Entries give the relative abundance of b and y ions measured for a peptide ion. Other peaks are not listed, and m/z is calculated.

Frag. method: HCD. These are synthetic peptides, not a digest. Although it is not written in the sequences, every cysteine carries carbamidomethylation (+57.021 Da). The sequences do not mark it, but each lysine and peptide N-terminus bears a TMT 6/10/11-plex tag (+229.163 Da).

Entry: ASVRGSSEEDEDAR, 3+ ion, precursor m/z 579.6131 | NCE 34
<pre>
175.119 <0.06> [y1+]
246.156 <0.93> [y2+]
322.208 <0.04> [b4++]
361.183 <0.03> [y3+]
388.239 <0.01> [b2+]
487.308 <0.02> [b3+]
490.226 <0.07> [y4+]
502.272 <0.04> [b8++]
566.793 <0.05> [b9++]
605.253 <0.03> [y5+]
624.307 <0.22> [b10++]
688.828 <0.05> [b11++]
734.295 <0.02> [y6+]
746.342 <1.00> [b12++]
781.860 <0.03> [b13++]
863.338 <0.01> [y7+]
</pre>

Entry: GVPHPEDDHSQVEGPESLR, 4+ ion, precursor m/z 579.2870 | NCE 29
<pre>
175.119 <0.06> [y1+]
301.169 <0.21> [y5++]
310.690 <0.44> [b4++]
329.680 <0.06> [y6++]
375.235 <0.09> [y3+]
386.260 <0.38> [b2+]
405.198 <0.13> [b9+++]
434.209 <0.25> [b10+++]
476.895 <0.95> [b11+++]
481.251 <0.08> [b7++]
483.313 <0.07> [b3+]
504.278 <0.06> [y4+]
509.918 <0.54> [b12+++]
538.764 <0.23> [b8++]
552.932 <0.26> [b13+++]
565.592 <0.41> [y15+++]
571.939 <0.22> [b14+++]
601.330 <0.27> [y5+]
607.294 <0.27> [b9++]
620.372 <0.56> [b4+]
647.304 <0.05> [b16+++]
650.810 <0.21> [b10++]
658.352 <0.95> [y6+]
714.839 <0.12> [b11++]
734.837 <0.16> [y13++]
764.373 <0.06> [b12++]
787.394 <0.77> [y7+]
828.894 <0.08> [b13++]
847.884 <1.00> [y15++]
886.463 <0.50> [y8+]
</pre>

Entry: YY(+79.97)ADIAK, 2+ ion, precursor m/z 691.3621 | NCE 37
<pre>
376.276 <0.86> [y1+]
393.234 <0.57> [b1+]
447.313 <0.68> [y2+]
560.397 <0.92> [y3+]
636.263 <0.26> [b2+]
675.424 <0.24> [y4+]
707.300 <0.15> [b3+]
746.461 <0.24> [y5+]
822.327 <1.00> [b4+]
935.411 <0.26> [b5+]
989.491 <0.17> [y6+]
1006.448 <0.24> [b6+]
</pre>

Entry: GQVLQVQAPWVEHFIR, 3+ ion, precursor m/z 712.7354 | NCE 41
<pre>
175.119 <0.12> [y1+]
286.669 <0.02> [y4++]
287.192 <0.04> [b1+]
288.203 <0.04> [y2+]
415.250 <0.46> [b2+]
435.271 <0.08> [y3+]
493.764 <0.02> [y7++]
514.319 <1.00> [b3+]
542.290 <0.04> [y8++]
572.330 <0.26> [y4+]
627.403 <0.66> [b4+]
701.373 <0.15> [y5+]
755.461 <0.72> [b5+]
800.441 <0.19> [y6+]
854.530 <0.15> [b6+]
982.588 <0.07> [b7+]
986.521 <0.13> [y7+]
1053.625 <0.02> [b8+]
1083.573 <0.35> [y8+]
1154.611 <0.09> [y9+]
1282.669 <0.05> [y10+]
1381.738 <0.02> [y11+]
</pre>

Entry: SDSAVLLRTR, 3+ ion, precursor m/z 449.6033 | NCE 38
<pre>
175.119 <0.57> [y1+]
216.638 <0.01> [y3++]
273.180 <0.05> [y4++]
276.167 <0.16> [y2+]
317.202 <0.04> [b1+]
329.722 <0.09> [y5++]
379.256 <0.08> [y6++]
414.774 <0.05> [y7++]
432.229 <0.35> [b2+]
458.290 <0.72> [y8++]
515.804 <0.11> [y9++]
519.261 <0.47> [b3+]
536.322 <0.11> [b8++]
545.352 <0.18> [y4+]
586.845 <0.08> [b9++]
590.298 <1.00> [b4+]
658.436 <0.10> [y5+]
689.367 <0.39> [b5+]
757.504 <0.03> [y6+]
802.451 <0.08> [b6+]
915.535 <0.01> [b7+]
</pre>

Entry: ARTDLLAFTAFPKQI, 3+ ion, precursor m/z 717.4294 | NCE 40
<pre>
229.158 <0.01> [b2++]
260.160 <0.01> [y2+]
301.207 <0.12> [b1+]
337.195 <0.79> [b4++]
357.739 <0.07> [y4++]
393.737 <0.19> [b5++]
431.273 <0.03> [y5++]
450.279 <0.37> [b6++]
457.308 <0.01> [b2+]
485.798 <0.62> [b7++]
558.356 <0.02> [b3+]
559.332 <0.43> [b8++]
609.856 <0.39> [b9++]
617.418 <0.18> [y3+]
645.374 <0.19> [b10++]
673.383 <0.16> [b4+]
714.471 <1.00> [y4+]
718.909 <0.02> [b11++]
786.467 <0.07> [b5+]
861.540 <0.18> [y5+]
899.551 <0.09> [b6+]
932.577 <0.09> [y6+]
970.588 <0.17> [b7+]
1033.624 <0.06> [y7+]
1117.657 <0.04> [b8+]
1180.693 <0.01> [y8+]
1218.704 <0.03> [b9+]
1251.730 <0.01> [y9+]
1289.741 <0.05> [b10+]
</pre>

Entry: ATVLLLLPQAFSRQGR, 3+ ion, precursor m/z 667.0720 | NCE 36
<pre>
175.119 <0.12> [y1+]
232.140 <0.03> [y2+]
258.654 <0.02> [y4++]
301.207 <0.13> [b1+]
302.170 <0.01> [y5++]
360.199 <0.07> [y3+]
375.704 <0.02> [y6++]
402.255 <0.10> [b2+]
411.222 <0.03> [y7++]
501.323 <0.23> [b3+]
523.778 <0.55> [y9++]
580.320 <0.13> [y10++]
603.332 <0.02> [y5+]
614.407 <0.67> [b4+]
636.862 <0.06> [y11++]
693.404 <0.09> [y12++]
727.492 <1.00> [b5+]
749.946 <0.11> [y13++]
799.480 <0.08> [y14++]
820.508 <0.04> [b13++]
821.438 <0.05> [y7+]
840.576 <0.70> [b6+]
850.004 <0.17> [y15++]
884.538 <0.02> [b14++]
913.049 <0.10> [b15++]
949.496 <0.03> [y8+]
953.660 <0.20> [b7+]
1046.549 <0.42> [y9+]
1159.633 <0.06> [y10+]
1272.717 <0.03> [y11+]
1385.801 <0.02> [y12+]
</pre>